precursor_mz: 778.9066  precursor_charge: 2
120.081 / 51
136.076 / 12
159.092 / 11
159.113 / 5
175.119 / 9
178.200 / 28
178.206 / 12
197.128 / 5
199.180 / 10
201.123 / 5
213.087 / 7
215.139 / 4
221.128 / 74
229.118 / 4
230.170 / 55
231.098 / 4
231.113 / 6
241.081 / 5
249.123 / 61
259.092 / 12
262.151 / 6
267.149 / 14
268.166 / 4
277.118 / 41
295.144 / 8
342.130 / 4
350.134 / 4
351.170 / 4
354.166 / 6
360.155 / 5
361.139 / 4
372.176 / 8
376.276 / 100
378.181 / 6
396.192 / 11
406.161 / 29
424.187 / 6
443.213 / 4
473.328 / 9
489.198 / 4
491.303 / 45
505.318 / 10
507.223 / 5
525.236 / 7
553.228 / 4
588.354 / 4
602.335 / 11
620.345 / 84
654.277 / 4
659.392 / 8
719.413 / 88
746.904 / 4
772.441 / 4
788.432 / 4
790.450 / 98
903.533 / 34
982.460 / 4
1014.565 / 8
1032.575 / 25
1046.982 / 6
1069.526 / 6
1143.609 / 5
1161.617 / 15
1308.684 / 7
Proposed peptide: TFFEELAVEDK[+229.1629]
Estimated probability: 0.99
Alternatives: none
Calculated mass: 1555.7973 Da
Mass error: +0.9 ppm
Cleavages seen: 9 of 10
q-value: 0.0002
Species: Mus musculus
Residues whose order the peaks leave open: T1-F2
Annotation: 120.081 immonium F, 201.123 internal-VE-CO, 221.128 a2, 229.118 internal-VE, 230.170 cleaved tag, 231.098 internal-EE-CO, 231.113 b2-H2O, 241.081 internal-EE-H2O, 249.123 b2, 259.092 internal-EE, 267.149 internal-FF-CO, 277.118 internal-FE, 295.144 internal-FF, 354.166 internal-EEL-H2O, 372.176 internal-EEL, 376.276 y1, 378.181 b3-H2O, 396.192 b3, 406.161 internal-FEE, 424.187 internal-FFE, 443.213 internal-EELA, 491.303 y2, 507.223 b4-H2O, 525.236 b4, 553.228 internal-FFEE, 602.335 y3-H2O, 620.345 y3, 654.277 b5, 719.413 y4, 772.441 y5-H2O, 790.450 y5, 903.533 y6, 1014.565 y7-H2O, 1032.575 y7, 1143.609 y8-H2O, 1161.617 y8, 1308.684 y9

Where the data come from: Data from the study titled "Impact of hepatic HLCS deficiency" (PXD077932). Taxonomy: Mus musculus. Recorded for this sample: run type: fraction series; material: liver; genotype: Hlcs floxed; time: 24 h fasted; tmt mix: eGFP-injected control and iCre-injected Hlcs liver knockout; fraction: 19. Proteins were proteolysed with trypsin. Measured on Orbitrap Fusion Lumos (HCD).